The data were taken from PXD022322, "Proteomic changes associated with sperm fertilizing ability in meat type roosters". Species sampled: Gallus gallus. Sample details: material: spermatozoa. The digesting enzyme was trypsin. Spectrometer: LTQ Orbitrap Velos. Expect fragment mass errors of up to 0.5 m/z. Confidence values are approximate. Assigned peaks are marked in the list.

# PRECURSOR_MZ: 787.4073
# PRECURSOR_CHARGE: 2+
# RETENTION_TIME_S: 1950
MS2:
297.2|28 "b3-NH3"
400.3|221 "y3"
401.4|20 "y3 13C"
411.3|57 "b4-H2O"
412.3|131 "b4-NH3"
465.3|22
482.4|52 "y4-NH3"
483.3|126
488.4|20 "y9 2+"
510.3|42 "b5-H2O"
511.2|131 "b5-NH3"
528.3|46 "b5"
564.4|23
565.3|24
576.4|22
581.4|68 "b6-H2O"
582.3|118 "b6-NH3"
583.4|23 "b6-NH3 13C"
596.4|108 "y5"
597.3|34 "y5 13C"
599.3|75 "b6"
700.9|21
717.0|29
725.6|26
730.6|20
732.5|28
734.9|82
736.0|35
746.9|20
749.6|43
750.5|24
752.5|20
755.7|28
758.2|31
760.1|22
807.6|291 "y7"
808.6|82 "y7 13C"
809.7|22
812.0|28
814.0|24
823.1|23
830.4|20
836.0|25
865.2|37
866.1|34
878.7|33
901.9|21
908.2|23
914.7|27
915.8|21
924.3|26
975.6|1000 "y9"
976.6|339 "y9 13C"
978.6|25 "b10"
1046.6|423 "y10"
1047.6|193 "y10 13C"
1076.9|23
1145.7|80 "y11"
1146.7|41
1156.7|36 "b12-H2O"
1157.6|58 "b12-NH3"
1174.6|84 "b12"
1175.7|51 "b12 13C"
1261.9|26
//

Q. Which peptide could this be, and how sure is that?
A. QGQDVAPAPNPVPQR, 99%